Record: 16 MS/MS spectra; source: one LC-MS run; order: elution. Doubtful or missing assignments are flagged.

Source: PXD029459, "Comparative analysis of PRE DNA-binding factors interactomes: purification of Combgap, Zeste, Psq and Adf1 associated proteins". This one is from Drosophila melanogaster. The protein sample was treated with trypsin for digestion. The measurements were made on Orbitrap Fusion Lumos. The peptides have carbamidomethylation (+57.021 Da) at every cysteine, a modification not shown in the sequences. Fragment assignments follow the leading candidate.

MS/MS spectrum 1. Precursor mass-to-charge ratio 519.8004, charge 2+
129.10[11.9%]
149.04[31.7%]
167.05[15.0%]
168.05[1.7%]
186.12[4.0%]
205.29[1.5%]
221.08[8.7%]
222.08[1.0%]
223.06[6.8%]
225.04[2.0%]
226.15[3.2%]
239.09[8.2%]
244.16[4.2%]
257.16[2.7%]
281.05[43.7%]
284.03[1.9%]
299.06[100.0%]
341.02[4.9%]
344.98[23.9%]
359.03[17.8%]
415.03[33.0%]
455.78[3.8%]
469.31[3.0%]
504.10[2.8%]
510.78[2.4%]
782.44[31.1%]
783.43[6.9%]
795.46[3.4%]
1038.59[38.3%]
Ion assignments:
  129.10 y1-H2O
  226.15 y2-H2O
  244.16 y2
  257.16 b3
  469.31 y4
  782.44 y7
  1038.59 precursor
Ranking:
  AGKPSEPKPK 90%

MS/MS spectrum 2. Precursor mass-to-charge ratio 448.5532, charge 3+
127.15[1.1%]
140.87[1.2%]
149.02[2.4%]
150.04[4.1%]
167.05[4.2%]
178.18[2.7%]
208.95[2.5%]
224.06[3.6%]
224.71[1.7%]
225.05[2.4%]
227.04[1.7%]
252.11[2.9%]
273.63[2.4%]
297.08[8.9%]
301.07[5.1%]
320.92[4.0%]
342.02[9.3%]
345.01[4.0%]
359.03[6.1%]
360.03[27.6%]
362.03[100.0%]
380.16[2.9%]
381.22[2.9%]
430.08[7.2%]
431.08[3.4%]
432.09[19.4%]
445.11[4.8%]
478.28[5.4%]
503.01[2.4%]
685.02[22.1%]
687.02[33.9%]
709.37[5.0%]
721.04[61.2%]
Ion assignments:
  252.11 b2
  273.63 b5-H2O++
  380.16 b3
  381.22 y3
  478.28 y4
  709.37 y7
Ranking:
  NHQPSASGSPPHK 90%

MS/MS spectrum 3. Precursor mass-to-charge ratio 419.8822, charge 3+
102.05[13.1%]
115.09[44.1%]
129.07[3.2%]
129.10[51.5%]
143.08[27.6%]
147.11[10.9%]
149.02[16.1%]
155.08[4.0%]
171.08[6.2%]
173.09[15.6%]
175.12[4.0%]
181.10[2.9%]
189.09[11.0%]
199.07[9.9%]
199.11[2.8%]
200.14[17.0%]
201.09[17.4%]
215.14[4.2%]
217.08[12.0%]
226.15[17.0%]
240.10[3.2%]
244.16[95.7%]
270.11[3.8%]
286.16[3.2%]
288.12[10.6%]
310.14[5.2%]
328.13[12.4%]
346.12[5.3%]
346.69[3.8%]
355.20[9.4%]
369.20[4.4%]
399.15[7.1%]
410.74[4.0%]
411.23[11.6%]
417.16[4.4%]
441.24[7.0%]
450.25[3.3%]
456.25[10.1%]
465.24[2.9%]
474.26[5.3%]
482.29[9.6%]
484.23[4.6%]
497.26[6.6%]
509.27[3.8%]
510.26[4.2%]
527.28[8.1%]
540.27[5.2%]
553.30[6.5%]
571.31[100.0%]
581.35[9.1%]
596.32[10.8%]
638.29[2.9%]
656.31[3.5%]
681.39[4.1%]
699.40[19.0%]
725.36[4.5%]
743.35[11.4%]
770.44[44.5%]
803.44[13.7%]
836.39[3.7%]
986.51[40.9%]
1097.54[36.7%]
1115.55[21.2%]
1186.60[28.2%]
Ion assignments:
  102.05 Imm-E
  115.09 a2
  129.10 y1-H2O
  143.08 b2
  147.11 y1
  173.09 internal-AE-CO
  181.10 internal-PT-H2O
  189.09 internal-ES-CO
  199.07 internal-ES-H2O
  199.11 internal-PT
  200.14 internal-AK
  201.09 internal-AE
  217.08 internal-ES
  226.15 y2-H2O
  244.16 y2
  270.11 internal-AES-H2O
  286.16 y5++
  288.12 internal-AES
  346.12 internal-ESE
  355.20 y3-H2O
  417.16 internal-AESE
  441.24 y8-H2O++
  450.25 y8++
  456.25 y4-H2O
  474.26 y4
  553.30 y5-H2O
  571.31 y5
  681.39 y6-H2O
  699.40 y6
  770.44 y7
  986.51 y9
  1097.54 y10-H2O
  1115.55 y10
  1186.60 y11
Ranking:
  AAESEAKPTEPK 99%

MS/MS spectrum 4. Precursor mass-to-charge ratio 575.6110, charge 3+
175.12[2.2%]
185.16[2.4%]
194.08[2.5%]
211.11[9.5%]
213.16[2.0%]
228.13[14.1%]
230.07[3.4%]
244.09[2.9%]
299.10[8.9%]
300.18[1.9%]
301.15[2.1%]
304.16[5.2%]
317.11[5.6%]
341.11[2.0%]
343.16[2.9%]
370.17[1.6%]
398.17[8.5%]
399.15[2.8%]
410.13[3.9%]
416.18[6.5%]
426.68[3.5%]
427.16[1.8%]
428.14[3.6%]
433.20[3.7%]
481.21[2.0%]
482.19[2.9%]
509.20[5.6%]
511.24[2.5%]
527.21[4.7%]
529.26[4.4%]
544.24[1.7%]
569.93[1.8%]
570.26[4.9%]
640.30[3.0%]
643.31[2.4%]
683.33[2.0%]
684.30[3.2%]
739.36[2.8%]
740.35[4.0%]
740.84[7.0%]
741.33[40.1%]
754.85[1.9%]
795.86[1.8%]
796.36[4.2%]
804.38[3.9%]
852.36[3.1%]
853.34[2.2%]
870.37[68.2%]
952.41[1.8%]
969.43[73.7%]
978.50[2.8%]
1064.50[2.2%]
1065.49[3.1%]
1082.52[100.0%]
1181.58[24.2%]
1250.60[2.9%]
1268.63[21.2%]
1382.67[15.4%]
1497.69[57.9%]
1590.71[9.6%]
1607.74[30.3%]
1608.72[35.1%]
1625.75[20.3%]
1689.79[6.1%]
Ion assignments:
  175.12 y1
  185.16 internal-VL-CO
  211.11 b2-NH3
  213.16 internal-VL
  228.13 b2
  230.07 internal-DN
  244.09 internal-QD
  299.10 internal-DNS-H2O
  301.15 internal-NSV
  304.16 y2
  317.11 internal-DNS
  343.16 b3
  416.18 y3-NH3
  426.68 y7-H2O++
  433.20 y3
  527.21 b5-NH3
  544.24 b5
  569.93 precursor-NH3+++
  570.26 y4
  643.31 b6
  683.33 y12-NH3++
  684.30 y5
  739.36 b7-NH3
  740.35 y13-H2O++
  740.84 y13-NH3++
  741.33 y6
  804.38 y14-H2O++
  852.36 y7-H2O
  853.34 y7-NH3
  870.37 y7
  952.41 y8-NH3
  969.43 y8
  1064.50 y9-H2O
  1065.49 y9-NH3
  1082.52 y9
  1181.58 y10
  1250.60 y11-H2O
  1268.63 y11
  1382.67 y12
  1497.69 y13
  1607.74 y14-H2O
  1608.72 y14-NH3
  1625.75 y14
Ranking:
  VQDNSVLVEGNHEER 99%

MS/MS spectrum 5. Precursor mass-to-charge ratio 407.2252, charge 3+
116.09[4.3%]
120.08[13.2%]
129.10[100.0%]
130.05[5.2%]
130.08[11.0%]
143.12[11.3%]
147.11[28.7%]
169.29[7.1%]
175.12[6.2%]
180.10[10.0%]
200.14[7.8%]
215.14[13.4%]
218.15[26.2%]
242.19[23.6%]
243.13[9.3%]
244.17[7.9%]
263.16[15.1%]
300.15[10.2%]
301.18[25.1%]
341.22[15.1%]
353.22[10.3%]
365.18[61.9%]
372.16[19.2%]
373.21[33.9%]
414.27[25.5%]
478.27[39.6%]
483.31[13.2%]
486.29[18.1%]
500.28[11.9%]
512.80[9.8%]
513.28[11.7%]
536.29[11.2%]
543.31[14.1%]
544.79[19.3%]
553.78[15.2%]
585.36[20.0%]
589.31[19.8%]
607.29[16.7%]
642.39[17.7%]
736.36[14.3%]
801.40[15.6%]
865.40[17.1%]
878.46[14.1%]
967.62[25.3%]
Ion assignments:
  129.10 y1-H2O
  130.08 y1-NH3
  147.11 y1
  200.14 y2-H2O
  218.15 y2
  242.19 b2
  301.18 y3-CH4SO
  365.18 y3
  414.27 y4-CH4SO
  478.27 y4
  544.79 y9-H2O++
  553.78 y9++
  589.31 y5-H2O
  736.36 y6
  801.40 y7-CH4SO
  865.40 y7
Ranking:
  LKLEEEIM[Oxidation]AK 99%

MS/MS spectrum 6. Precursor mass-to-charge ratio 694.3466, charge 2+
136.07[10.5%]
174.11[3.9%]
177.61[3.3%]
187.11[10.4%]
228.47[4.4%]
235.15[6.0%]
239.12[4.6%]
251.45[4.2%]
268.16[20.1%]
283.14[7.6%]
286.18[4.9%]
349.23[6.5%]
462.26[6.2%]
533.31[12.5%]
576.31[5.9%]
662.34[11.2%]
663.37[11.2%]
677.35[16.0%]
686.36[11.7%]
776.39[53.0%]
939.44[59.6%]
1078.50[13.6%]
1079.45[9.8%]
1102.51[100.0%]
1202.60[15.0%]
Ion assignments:
  136.07 Imm-Y
  187.11 b2
  268.16 b3-H2O
  286.18 b3
  462.26 y4
  533.31 y5
  662.34 y6
  776.39 y7
  939.44 y8
  1102.51 y9
Ranking:
  VSVYYNEASVTR 99%

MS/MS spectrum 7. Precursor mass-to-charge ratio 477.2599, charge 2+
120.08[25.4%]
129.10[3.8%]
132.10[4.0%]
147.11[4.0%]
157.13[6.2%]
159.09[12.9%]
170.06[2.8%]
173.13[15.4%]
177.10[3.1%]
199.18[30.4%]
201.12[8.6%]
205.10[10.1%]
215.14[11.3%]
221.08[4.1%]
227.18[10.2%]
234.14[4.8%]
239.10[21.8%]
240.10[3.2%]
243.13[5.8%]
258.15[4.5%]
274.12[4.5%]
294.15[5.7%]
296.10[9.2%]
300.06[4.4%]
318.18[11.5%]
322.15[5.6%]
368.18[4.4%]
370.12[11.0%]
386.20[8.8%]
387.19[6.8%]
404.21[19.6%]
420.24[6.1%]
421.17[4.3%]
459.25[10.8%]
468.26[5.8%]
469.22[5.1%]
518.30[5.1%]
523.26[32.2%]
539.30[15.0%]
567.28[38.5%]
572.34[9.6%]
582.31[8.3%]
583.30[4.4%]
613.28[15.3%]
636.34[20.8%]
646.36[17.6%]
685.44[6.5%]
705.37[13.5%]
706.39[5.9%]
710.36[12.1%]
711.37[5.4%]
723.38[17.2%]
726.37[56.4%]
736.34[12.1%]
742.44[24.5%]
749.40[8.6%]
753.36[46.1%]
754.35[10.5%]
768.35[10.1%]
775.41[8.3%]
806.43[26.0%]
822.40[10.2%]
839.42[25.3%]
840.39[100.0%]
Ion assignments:
  120.08 Imm-F
  129.10 y1-H2O
  147.11 y1
  177.10 a2
  205.10 b2
  294.15 y2
  318.18 b3
  459.25 y4-CH4SO
  468.26 precursor-H2O++
  523.26 y4
  636.34 y5
  742.44 y7-CH4SO
  806.43 y7
Ranking:
  FGLITQM[Oxidation]K 99%

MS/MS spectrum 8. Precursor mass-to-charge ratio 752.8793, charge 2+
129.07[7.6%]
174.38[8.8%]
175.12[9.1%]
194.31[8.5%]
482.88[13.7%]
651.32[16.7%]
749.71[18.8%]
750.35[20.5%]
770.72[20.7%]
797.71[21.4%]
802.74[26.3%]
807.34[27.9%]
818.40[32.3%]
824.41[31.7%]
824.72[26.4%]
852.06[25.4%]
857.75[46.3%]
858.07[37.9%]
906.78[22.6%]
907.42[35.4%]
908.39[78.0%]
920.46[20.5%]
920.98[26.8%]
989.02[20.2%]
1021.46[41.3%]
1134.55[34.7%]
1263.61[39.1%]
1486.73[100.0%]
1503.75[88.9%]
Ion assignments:
  175.12 y1
  807.34 y7
  908.39 y8
  1134.55 y10
  1263.61 y11
Ranking:
  QLELLTSEAEESR 90%

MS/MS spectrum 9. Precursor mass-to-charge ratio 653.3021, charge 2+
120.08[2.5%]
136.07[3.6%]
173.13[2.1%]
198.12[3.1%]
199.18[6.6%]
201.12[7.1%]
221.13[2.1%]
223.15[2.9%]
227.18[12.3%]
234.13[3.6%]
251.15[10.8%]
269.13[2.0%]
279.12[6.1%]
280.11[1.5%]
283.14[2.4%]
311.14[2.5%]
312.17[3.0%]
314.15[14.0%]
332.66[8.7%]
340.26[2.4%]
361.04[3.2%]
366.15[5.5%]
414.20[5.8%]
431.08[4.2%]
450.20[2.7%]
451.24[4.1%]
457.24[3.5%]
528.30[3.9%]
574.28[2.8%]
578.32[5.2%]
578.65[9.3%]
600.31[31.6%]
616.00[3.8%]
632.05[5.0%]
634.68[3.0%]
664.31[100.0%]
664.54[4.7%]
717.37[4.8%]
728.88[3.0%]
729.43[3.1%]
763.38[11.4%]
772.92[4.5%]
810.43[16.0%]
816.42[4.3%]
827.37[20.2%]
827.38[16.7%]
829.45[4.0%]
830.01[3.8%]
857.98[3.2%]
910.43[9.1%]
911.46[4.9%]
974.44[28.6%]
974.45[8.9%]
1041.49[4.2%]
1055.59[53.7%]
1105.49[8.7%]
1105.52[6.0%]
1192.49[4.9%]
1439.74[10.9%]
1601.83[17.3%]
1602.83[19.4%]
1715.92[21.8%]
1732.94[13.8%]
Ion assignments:
  120.08 Imm-F
  136.07 Imm-Y
  173.13 a2
  201.12 b2
  314.15 b3-H2O
  332.66 y6++
  414.20 y7++
  600.31 y6-CH4SO
  664.31 y6
  827.37 y7
  974.44 y8
  1041.49 y9-CH4SO
  1105.49 y9
Ranking:
  LSMFYPM[Oxidation]STGR 90%

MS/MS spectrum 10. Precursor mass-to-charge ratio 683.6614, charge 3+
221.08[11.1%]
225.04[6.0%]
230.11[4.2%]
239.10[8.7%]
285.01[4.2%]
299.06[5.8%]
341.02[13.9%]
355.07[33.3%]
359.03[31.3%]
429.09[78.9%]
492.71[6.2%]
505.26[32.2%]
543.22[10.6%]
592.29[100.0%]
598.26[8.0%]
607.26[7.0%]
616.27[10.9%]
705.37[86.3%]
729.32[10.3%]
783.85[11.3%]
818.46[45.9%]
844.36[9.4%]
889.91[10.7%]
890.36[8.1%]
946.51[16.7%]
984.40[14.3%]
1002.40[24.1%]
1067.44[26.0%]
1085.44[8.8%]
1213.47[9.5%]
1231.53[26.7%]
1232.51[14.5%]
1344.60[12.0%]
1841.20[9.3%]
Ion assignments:
  230.11 internal-TQ
  492.71 b9-H2O++
  505.26 y4
  543.22 b10-H2O++
  592.29 y5
  607.26 b11-H2O++
  616.27 b11++
  705.37 y6
  729.32 b6
  818.46 y7
  844.36 b7
  946.51 y8
  984.40 b9-H2O
  1002.40 b9
  1085.44 b10-H2O
  1231.53 b11
  1344.60 b12
Ranking:
  LYDHAEDGTTQLLSGCLR 90%

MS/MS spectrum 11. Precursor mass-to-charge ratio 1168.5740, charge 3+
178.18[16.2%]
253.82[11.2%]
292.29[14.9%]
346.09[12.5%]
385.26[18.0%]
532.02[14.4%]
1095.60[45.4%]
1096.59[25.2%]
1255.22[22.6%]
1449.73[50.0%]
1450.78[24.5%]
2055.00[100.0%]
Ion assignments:
  385.26 y3
  1095.60 y10
  1449.73 b15
  2055.00 y18
Ranking:
  IKTEAVSSSTSGSLTPQEDVDM[Oxidation]EPLQVDASPIR 60%
  another sequence or form 40%

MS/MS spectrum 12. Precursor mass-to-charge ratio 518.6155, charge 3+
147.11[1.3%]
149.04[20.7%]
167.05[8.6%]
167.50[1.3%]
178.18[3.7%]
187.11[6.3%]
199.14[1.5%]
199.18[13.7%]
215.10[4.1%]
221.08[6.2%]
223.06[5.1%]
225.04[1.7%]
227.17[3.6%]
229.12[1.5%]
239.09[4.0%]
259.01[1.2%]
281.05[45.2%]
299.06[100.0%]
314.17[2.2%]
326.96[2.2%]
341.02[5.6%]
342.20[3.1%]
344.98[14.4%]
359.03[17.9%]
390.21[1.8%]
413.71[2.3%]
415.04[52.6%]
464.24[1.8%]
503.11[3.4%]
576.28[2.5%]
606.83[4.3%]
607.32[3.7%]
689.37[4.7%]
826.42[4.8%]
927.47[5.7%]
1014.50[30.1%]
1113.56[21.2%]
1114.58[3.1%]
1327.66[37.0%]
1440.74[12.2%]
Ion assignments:
  147.11 y1
  199.18 a2
  227.17 b2
  314.17 internal-DVV
  342.20 b3
  390.21 y3
  413.71 y7++
  464.24 y8++
  576.28 y5
  606.83 y11++
  689.37 y6
  826.42 y7
  927.47 y8
  1014.50 y9
  1113.56 y10
  1327.66 y12
  1440.74 y13
Ranking:
  LLDVVSTHLGEGWK 99%

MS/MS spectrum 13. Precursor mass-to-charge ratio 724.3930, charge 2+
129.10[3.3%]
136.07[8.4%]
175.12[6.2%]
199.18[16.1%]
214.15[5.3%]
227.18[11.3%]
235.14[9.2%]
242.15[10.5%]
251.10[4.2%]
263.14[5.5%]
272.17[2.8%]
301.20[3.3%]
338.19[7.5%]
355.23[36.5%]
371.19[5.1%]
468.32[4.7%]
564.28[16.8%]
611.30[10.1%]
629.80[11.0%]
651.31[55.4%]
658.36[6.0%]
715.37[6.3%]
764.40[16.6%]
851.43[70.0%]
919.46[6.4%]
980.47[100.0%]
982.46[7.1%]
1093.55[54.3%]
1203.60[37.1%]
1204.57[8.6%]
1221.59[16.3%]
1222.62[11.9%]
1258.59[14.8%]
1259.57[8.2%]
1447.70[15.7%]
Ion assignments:
  136.07 Imm-Y
  175.12 y1
  199.18 a2
  214.15 internal-LQ-CO
  227.18 b2
  242.15 internal-LQ
  338.19 y2
  355.23 b3
  371.19 internal-QLE
  468.32 b4
  564.28 y4
  651.31 y5
  764.40 y6
  851.43 y7
  980.47 y8
  1093.55 y9
  1203.60 y10-H2O
Ranking:
  LLQLESISPEYR 99%

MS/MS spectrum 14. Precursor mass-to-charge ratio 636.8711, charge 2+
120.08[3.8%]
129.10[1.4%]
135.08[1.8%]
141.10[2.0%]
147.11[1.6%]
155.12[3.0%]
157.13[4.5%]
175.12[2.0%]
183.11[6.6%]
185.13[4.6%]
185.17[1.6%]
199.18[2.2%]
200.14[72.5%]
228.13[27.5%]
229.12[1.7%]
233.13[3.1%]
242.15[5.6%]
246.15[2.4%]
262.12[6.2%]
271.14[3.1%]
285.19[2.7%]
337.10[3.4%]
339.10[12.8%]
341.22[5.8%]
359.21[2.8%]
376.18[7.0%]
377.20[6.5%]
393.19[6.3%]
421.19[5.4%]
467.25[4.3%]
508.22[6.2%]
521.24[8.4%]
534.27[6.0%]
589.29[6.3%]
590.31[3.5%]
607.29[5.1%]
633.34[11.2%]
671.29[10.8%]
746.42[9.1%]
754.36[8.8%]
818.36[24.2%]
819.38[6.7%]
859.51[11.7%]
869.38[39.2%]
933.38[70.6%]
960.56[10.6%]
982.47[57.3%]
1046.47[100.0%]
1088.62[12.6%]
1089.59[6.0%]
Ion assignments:
  129.10 y1-H2O
  147.11 y1
  157.13 a2
  185.13 b2
  242.15 b3
  421.19 y3
  534.27 y4
  633.34 y5
  746.42 y6
  859.51 y7
  960.56 y8
  1088.62 y10
Ranking:
  LAGATLLVLCNK 90%
Likely co-fragmented peptide: NIIDFYDM[Oxidation]AR (2+), giving y1 175.12, b2 228.13, y2 246.15, b3 341.22, y4 508.22, y5 671.29, y6 818.36, y7 933.38, y8 1046.47

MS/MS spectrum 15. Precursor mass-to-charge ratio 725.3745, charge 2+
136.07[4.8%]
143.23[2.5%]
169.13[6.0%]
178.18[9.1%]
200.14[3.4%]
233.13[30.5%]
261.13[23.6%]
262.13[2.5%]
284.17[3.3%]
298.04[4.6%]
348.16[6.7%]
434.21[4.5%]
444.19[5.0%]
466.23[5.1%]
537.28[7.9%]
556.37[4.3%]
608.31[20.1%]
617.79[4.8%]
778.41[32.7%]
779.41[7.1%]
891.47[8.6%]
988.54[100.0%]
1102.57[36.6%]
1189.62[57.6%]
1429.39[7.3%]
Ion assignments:
  233.13 a2
  261.13 b2
  348.16 b3
  444.19 b4-H2O
  466.23 y4
  608.31 y6
  778.41 y8
  988.54 y10
  1102.57 y11
  1189.62 y12
Ranking:
  M[Oxidation]LSNPIGIAAGFDK 90%

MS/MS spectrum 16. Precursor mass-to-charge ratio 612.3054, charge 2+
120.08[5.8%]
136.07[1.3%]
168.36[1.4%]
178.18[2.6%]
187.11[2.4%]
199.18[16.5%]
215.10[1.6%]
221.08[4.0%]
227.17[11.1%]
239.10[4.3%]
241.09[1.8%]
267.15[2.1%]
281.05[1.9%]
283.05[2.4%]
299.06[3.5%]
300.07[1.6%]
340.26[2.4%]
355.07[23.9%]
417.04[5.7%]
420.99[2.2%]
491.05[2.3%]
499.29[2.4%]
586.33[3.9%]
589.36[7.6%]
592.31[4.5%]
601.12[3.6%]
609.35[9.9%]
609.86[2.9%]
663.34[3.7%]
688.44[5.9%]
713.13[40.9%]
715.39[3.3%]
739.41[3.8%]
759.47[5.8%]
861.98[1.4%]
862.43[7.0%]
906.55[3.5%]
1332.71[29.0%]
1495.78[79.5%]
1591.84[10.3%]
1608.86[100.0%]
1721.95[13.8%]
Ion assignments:
  120.08 Imm-F
  187.11 a2
  215.10 b2
  499.29 y5
  586.33 y6
  862.43 y8
Ranking:
  DVFFESPLGGR 90%